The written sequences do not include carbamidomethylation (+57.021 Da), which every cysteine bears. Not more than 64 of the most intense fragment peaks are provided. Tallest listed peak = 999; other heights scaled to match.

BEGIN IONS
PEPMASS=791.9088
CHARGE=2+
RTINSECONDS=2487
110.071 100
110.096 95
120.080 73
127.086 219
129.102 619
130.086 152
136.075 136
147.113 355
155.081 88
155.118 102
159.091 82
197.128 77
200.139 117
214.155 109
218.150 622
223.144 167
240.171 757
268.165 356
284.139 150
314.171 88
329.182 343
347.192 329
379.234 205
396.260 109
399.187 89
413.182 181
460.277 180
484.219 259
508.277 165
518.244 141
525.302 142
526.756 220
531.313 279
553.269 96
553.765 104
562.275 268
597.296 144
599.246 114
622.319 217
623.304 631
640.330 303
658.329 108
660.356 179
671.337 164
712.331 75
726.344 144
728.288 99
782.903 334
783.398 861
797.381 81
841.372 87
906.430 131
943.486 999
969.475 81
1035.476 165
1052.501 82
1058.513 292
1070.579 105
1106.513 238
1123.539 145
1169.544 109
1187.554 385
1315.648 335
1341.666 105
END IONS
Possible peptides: {"(+26)-QLKEDPWEAIEAK": "80%"}
Measured neutral mass: 1581.803 Da
Peak identities: 147.113 = y1, 218.150 = y2, 347.192 = y3, 460.277 = y4, 531.313 = y5, 660.356 = y6, 943.486 = y8, 1058.513 = y9, 1187.554 = y10, 1315.648 = y11, 658.329 = y11²⁺, 155.081 = b1, 268.165 = b2, 396.260 = b3, 525.302 = b4, 640.330 = b5, 1052.501 = b8, 526.756 = b8²⁺, 1123.539 = b9, 562.275 = b9²⁺, 129.102 = y1-H2O, 130.086 = y1-NH3, 200.139 = y2-H2O, 329.182 = y3-H2O, 1169.544 = y10-H2O, 379.234 = b3-NH3, 508.277 = b4-NH3, 622.319 = b5-H2O, 623.304 = b5-NH3, 906.430 = b7-NH3, 1035.476 = b8-NH3, 518.244 = b8-NH3²⁺, 1106.513 = b9-NH3, 553.269 = b9-H2O²⁺, 553.765 = b9-NH3²⁺, 127.086 = a1, 240.171 = a2, 782.903 = parent-H2O²⁺, 783.398 = parent-NH3²⁺, 284.139 = internal PW, 314.171 = internal EAI, 413.182 = internal PWE, 484.219 = internal PWEA, 726.344 = internal PWEAIE, 159.091 = immonium W

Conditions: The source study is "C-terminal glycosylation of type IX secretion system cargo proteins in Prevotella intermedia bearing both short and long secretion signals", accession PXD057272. The sample originates from Prevotella intermedia ATCC 25611 = DSM 20706. Experimental condition: strain: ATCC 25611; medium: brain-heart infusion and tryptic soy broth with hemin, vitamin K and cysteine; time: 24 h growth. Peptides were generated by digestion with trypsin. Spectra were acquired on Orbitrap Fusion Lumos.